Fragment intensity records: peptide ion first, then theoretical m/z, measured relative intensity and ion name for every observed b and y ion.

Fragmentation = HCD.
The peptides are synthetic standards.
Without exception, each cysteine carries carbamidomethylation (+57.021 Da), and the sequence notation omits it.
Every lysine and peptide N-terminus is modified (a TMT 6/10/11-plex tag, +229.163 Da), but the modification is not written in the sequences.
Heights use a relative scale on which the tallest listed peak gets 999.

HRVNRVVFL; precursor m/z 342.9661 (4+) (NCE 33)
(132.102,150) "y(1)" / (184.118,20) "b(1)(2+)"
(262.169,30) "b(2)(2+)" / (279.170,30) "y(2)"
(298.186,999) "b(5)(3+)" / (311.703,10) "b(3)(2+)"
(317.208,20) "y(5)(2+)" / (331.209,440) "b(6)(3+)"
(364.231,310) "b(7)(3+)" / (367.229,40) "b(1)"
(368.724,30) "b(4)(2+)" / (413.254,40) "b(8)(3+)"
(446.775,190) "b(5)(2+)" / (496.309,80) "b(6)(2+)"
(523.330,60) "b(2)" / (545.843,120) "b(7)(2+)"

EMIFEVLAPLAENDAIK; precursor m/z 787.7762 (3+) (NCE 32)
(359.213,10) "b(1)" / (376.276,759) "y(1)"
(489.360,380) "y(2)" / (490.253,250) "b(2)"
(495.277,20) "y(7)(2+)" / (551.819,10) "y(8)(2+)"
(560.397,400) "y(3)" / (600.345,549) "y(9)(2+)"
(603.337,250) "b(3)" / (635.864,80) "y(10)(2+)"
(675.424,220) "y(4)" / (750.406,190) "b(4)"
(789.467,330) "y(5)" / (879.448,969) "b(5)"
(918.509,320) "y(6)" / (978.517,999) "b(6)"
(989.547,310) "y(7)" / (1091.601,500) "b(7)"
(1102.631,100) "y(8)" / (1162.638,729) "b(8)"
(1199.683,729) "y(9)" / (1270.720,70) "y(10)"
(1372.775,10) "b(10)" / (1383.804,10) "y(11)"

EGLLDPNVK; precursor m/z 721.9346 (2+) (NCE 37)
(359.213,170) "b(1)" / (376.276,260) "y(1)"
(416.234,200) "b(2)" / (475.344,110) "y(2)"
(529.318,330) "b(3)" / (589.387,60) "y(3)"
(642.402,150) "b(4)" / (686.440,999) "y(4)"
(757.429,879) "b(5)" / (801.467,70) "y(5)"
(914.551,30) "y(6)" / (968.525,60) "b(7)"
(1067.593,30) "b(8)" / (1084.656,30) "y(8)"

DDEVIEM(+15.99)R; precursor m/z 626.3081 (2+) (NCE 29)
(175.119,479) "y(1)" / (322.154,725) "y(2)"
(345.197,725) "b(1)" / (451.197,14) "y(3)"
(460.224,616) "b(2)" / (589.267,465) "b(3)"
(663.349,68) "y(5)" / (688.335,643) "b(4)"
(792.392,110) "y(6)" / (801.419,534) "b(5)"
(930.462,999) "b(6)" / (1077.497,55) "b(7)"

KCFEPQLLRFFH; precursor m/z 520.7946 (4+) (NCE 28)
(156.077,989) "y(1)" / (294.218,60) "b(1)(2+)"
(303.145,40) "y(2)" / (360.203,20) "y(5)(2+)"
(374.233,80) "b(2)(2+)" / (416.745,30) "y(6)(2+)"
(447.767,160) "b(3)(2+)" / (450.214,20) "y(3)"
(512.289,999) "b(4)(2+)" / (529.301,270) "y(8)(2+)"
(544.322,100) "b(9)(3+)" / (560.815,70) "b(5)(2+)"
(593.344,110) "b(10)(3+)" / (606.315,50) "y(4)"
(624.844,230) "b(6)(2+)" / (642.367,490) "b(11)(3+)"
(681.386,50) "b(7)(2+)" / (719.399,110) "y(5)"
(832.483,90) "y(6)" / (1057.594,30) "y(8)"